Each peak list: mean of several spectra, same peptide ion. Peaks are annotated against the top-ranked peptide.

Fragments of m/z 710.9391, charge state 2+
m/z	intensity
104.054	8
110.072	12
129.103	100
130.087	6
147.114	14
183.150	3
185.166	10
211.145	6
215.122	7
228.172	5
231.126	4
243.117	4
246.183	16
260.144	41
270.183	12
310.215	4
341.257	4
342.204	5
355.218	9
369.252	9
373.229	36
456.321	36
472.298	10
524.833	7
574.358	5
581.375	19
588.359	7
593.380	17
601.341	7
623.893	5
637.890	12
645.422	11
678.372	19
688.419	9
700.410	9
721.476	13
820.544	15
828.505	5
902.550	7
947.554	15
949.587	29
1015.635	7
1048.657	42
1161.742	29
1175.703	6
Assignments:
147.11 → y1 +K
246.18 → y2 +V
456.32 → y4 +PL
593.38 → y5 +H
721.48 → y6 +K
820.54 → y7 +V
949.59 → y8 +E
1048.66 → y9 +V
524.83 → y9++
1161.74 → y10 +I
581.38 → y10++
645.42 → y11++ +K
260.14 → b2 +MK
373.23 → b3 +I
472.30 → b4 +V
601.34 → b5 +E
700.41 → b6 +V
828.51 → b7 +K
1175.70 → b10 +HPL
588.36 → b10++
637.89 → b11++ +V
129.10 → y1-H2O
130.09 → y1-NH3
228.17 → y2-H2O
341.26 → y3-H2O
243.12 → b2-NH3
355.22 → b3-H2O
947.55 → b8-H2O
183.15 → internal PL-CO
211.15 → internal PL
310.22 → internal PLV
342.20 → internal IVE
104.05 → M immonium
110.07 → H immonium
Best match: MKIVEVKHPLVK (high)
PTMs: none; Bond coverage: 10 of 11; Protein match: Uracil phosphoribosyltransferase (upp, P0A8F0); Organism: Escherichia coli

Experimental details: Sample species: Escherichia coli. Fragmentation mode: HCD.